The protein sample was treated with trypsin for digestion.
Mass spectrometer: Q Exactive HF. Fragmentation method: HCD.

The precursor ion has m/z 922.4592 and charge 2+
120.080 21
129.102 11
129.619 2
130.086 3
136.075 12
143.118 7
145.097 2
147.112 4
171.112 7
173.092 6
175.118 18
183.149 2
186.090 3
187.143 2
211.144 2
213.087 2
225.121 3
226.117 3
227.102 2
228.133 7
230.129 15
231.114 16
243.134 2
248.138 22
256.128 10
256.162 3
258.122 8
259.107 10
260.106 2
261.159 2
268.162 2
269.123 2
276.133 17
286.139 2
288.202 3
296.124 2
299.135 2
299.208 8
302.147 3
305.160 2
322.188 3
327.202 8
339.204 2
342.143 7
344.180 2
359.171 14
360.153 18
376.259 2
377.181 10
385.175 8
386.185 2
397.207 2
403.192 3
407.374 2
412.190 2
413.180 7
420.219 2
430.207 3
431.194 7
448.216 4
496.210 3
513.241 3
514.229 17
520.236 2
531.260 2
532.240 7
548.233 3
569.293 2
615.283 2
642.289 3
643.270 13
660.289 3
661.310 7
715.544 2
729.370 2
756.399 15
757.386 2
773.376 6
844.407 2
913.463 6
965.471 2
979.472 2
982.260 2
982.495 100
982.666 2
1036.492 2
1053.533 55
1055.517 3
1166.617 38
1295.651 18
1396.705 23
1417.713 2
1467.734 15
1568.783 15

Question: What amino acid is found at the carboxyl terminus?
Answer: R, that is, arginine.

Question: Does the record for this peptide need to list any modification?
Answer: The answer is no.

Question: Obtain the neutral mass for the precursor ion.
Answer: 1842.904 Da; that is (m/z − 1.00728) times 2.

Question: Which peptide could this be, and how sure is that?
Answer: QFTATELAPESAYIFR (confident, 99%)

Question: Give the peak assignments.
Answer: 982.50 is y8, 1053.53 is y9, 1166.62 is y10, 1396.71 is y12, 248.14 is a2, 120.08 is immonium F, 175.12 is y1, 360.15 is b3-NH3, 1295.65 is y11, 276.13 is b2, 1568.78 is y14, 756.40 is y6, 1467.73 is y13, 359.17 is b3-H2O, 136.08 is immonium Y, 259.11 is b2-NH3, 377.18 is b3, 258.12 is b2-H2O, 532.24 is b5-NH3, 431.19 is b4-NH3, 173.09 is int TA, 773.38 is b7-H2O, 913.46 is prec-H2O++, 448.22 is b4, 660.29 is b6-H2O, 430.21 is b4-H2O, 225.12 is int EL-H2O, 548.23 is int PESAY, 322.19 is y2, 243.13 is int EL, 965.47 is y8-NH3, 305.16 is y2-NH3, 227.10 is int PE, 145.10 is int TA-CO, 261.16 is int IF, 531.26 is b5-H2O, 344.18 is int TEL, 420.22 is a4

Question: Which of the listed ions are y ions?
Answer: y1, y2, y6, y8, y9, y10, y11, y12, y13 and y14.

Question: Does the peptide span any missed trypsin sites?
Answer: No missed sites.

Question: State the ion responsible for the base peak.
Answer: mz=982.495; ion=y8; description=the last 8 residues (PESAYIFR), charge 1+

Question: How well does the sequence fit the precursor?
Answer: The m/z should be 922.4649 in theory, so the error is -6.2 ppm.